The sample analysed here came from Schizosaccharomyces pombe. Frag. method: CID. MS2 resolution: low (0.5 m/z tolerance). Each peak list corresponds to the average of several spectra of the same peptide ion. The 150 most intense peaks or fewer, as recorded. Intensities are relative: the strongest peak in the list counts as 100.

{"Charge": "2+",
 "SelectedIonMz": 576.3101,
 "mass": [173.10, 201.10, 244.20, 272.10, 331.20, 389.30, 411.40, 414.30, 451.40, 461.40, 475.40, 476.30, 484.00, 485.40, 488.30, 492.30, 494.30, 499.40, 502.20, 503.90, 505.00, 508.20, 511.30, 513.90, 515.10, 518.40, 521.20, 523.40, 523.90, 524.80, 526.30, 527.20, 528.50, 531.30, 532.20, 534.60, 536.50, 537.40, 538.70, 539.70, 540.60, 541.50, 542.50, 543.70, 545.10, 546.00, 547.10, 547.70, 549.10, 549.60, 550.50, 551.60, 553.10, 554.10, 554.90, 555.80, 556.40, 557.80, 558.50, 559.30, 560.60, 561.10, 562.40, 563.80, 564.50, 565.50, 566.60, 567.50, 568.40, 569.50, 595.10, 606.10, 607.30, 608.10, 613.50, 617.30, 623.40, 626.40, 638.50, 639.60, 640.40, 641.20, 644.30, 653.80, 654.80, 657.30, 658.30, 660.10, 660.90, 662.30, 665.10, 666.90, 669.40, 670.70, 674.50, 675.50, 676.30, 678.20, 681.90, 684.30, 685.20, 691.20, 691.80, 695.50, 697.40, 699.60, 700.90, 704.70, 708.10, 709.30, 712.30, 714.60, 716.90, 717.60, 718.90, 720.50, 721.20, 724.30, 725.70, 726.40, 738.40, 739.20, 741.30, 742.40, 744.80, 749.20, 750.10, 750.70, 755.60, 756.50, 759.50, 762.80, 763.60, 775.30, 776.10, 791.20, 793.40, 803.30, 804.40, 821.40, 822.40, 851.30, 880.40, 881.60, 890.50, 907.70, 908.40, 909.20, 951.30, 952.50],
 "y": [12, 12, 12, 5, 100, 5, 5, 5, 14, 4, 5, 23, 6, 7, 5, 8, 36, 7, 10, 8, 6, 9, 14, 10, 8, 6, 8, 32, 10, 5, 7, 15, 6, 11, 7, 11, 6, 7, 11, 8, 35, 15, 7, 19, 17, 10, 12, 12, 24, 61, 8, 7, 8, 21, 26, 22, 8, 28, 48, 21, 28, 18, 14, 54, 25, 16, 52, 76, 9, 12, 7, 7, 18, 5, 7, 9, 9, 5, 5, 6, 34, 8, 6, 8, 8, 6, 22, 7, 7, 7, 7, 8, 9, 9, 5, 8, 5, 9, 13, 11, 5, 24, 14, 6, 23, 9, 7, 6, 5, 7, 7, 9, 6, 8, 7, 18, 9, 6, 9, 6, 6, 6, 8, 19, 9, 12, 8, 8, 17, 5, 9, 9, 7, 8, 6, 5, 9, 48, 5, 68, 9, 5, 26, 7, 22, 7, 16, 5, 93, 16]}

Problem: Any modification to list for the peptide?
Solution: Yes, specifically carbamidomethylation on C4.

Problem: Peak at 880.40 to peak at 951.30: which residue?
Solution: A gap of 70.90 fits alanine (A), residue mass 71.04.

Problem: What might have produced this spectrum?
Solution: SIAC[Carbamidomethyl]LLYSPK
Chance of being right: 99%

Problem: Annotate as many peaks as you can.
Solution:
a2 173.10
b2 201.10
y2 or a3 244.20
b3 272.10
y3 331.20
y8(2+) or y4-H2O 476.30
y4 494.30
b5-H2O 527.20
precursor-H2O(2+) 567.50
y5 607.30
b6-H2O 640.40
b6 658.30
y6 720.50
b7 821.40
b7 iso1 822.40
y7 880.40
y7 iso1 881.60
b8 908.40
y8 951.30

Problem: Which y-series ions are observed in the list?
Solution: y3, y4, y5, y6, y7 and y8.

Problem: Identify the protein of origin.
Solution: Cyclin pch1 (pch1, O74627), residues 192 to 201.

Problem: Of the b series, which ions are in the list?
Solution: b2, b3, b6, b7 and b8.

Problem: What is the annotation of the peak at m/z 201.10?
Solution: The peak at m/z 201.10 is the ion b2, which here means the first 2 residues (SI), charge 1+.